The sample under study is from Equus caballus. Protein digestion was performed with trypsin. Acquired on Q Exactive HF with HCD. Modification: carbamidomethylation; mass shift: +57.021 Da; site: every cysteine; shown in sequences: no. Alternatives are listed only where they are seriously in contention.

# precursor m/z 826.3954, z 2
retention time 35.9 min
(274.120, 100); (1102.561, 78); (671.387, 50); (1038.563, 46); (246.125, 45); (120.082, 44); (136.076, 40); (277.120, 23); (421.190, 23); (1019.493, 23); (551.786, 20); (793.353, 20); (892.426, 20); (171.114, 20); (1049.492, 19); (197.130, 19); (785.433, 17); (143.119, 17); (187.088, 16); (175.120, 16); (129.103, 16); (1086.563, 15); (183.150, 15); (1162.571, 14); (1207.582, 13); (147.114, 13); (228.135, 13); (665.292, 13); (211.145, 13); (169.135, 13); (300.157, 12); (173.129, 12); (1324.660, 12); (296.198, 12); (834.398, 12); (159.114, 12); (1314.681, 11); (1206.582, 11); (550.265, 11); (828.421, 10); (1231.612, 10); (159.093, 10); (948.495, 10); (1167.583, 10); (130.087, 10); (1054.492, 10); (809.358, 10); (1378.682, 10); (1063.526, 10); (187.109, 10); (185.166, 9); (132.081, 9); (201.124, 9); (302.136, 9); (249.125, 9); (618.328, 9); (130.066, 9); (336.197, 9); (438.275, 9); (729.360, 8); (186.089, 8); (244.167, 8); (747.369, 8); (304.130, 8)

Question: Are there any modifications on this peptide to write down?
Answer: Yep: oxidation on M10.

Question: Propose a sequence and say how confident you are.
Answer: SWFEPLVQDM[Oxidation]QQK (prob. 0.99)

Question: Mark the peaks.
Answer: 120.082 imm(F) | 129.103 y1-18 | 130.087 y1-17 | 147.114 y1 | 159.093 imm(W) | 246.125 a2 | 274.120 b2 | 421.190 b3 | 438.275 int(PLVQ) | 550.265 y4 | 551.786 y9^2 | 665.292 y5 | 729.360 y6-64 | 793.353 y6 | 828.421 y7-64 | 892.426 y7 | 1038.563 y9-64 | 1102.561 y9 | 1231.612 y10 | 1314.681 y11-64 | 1378.682 y11